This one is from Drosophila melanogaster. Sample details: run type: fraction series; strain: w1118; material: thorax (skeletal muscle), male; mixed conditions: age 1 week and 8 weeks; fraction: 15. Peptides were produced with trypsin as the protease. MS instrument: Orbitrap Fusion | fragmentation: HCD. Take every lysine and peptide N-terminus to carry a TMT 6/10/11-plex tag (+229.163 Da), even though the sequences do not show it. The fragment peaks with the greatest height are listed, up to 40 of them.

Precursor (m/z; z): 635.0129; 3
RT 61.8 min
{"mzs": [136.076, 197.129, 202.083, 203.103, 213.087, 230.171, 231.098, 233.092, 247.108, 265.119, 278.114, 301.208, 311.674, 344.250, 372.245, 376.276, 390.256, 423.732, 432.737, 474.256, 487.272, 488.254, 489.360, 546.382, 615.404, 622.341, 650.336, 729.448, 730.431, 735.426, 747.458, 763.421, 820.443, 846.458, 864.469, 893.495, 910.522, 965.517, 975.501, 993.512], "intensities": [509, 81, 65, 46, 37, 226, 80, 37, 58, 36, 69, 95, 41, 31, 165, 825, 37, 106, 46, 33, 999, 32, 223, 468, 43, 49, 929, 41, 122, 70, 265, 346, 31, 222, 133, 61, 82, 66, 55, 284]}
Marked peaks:
376.276 → y_1
489.360 → y_2
546.382 → y_3
747.458 → y_5
910.522 → y_6
301.208 → b_1
372.245 → b_2
487.272 → b_3
650.336 → b_4
763.421 → b_5
864.469 → b_6
993.512 → b_7
615.404 → y_4-H2O
729.448 → y_5-H2O
730.431 → y_5-NH3
893.495 → y_6-NH3
846.458 → b_6-H2O
975.501 → b_7-H2O
344.250 → a_2
622.341 → a_4
735.426 → a_5
965.517 → a_7
202.083 → internal-NS
203.103 → internal-TE-CO
213.087 → internal-TE-H2O
231.098 → internal-TE
278.114 → internal-YN
136.076 → immonium Y
230.171 → intact tag
Best candidate: AADYLTEYNSGIK
Confidence in the match: 99%
Modifications: only the fixed ones | Precursor error: +1.5 ppm | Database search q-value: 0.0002 | Protein match: Succinate--CoA ligase [ADP/GDP-forming] subunit alpha, mitochondrial (Scsalpha1, Q94522) | Protein positions: 248-260 | Species: Drosophila melanogaster | Precursor neutral mass: 1902.017 Da